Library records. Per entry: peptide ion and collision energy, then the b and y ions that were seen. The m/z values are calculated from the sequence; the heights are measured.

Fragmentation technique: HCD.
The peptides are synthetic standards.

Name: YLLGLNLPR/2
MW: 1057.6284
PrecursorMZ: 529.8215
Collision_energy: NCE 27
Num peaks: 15
175.119 1 y1
272.172 12 y2
277.155 79 b2
306.695 2 y5++
385.256 5 y3
390.239 6 b3
391.748 21 y7++
447.260 4 b4
448.290 3 y8++
499.299 19 y4
560.344 1 b5
612.383 10 y5
669.404 70 y6
782.488 100 y7
895.572 6 y8

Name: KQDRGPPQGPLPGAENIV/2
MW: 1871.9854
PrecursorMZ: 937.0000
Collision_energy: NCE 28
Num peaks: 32
231.170 2 y2
257.161 2 b2
345.213 1 y3
372.188 8 b3
482.752 1 b9++
528.289 7 b4
585.310 8 b5
587.820 8 b11++
636.346 3 b12++
664.857 5 b13++
682.363 6 b6
699.367 66 y7
700.376 23 b14++
751.410 2 y15++
764.897 27 b15++
779.416 3 b7
812.451 2 y8
821.918 58 b16++
872.952 5 y17++
878.460 100 b17++
907.474 21 b8
909.504 5 y9
964.496 9 b9
966.525 10 y10
1061.549 1 b10
1174.633 56 b11
1191.637 2 y12
1271.686 2 b12
1288.690 4 y13
1328.707 2 b13
1345.711 1 y14
1399.744 2 b14

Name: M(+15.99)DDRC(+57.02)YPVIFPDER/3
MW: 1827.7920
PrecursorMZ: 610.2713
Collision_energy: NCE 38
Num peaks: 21
175.119 32 y1
258.624 11 y4++
263.070 1 b2
304.162 100 y2
332.158 1 y5++
347.618 7 b5++
419.188 8 y3
429.149 6 b6++
477.676 9 b7++
486.761 2 y8++
516.241 47 y4
527.210 1 b8++
534.198 4 b4
663.310 38 y5
694.228 17 b5
776.394 48 y6
857.292 42 b6
875.462 13 y7
972.515 14 y8
1053.413 13 b8
1166.497 2 b9

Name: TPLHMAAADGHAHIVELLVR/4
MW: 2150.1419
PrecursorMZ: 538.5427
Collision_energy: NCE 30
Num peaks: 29
175.119 27 y1
199.108 20 b2
274.187 17 y2
290.649 5 b5++
326.168 9 b6++
361.686 4 b7++
387.271 23 y3
437.540 7 b13+++
449.251 22 b4
500.355 44 y4
580.291 6 b5
613.993 53 y17+++
622.367 25 y11++
629.398 100 y5
651.688 15 y18+++
655.807 75 b13++
679.881 31 y12++
684.039 18 y19+++
712.349 19 b14++
715.399 39 y13++
728.466 37 y6
750.918 46 y14++
786.436 23 y15++
826.404 20 b16++
841.551 21 y7
851.956 23 y16++
920.486 7 y17++
978.609 6 y8
1173.547 5 b12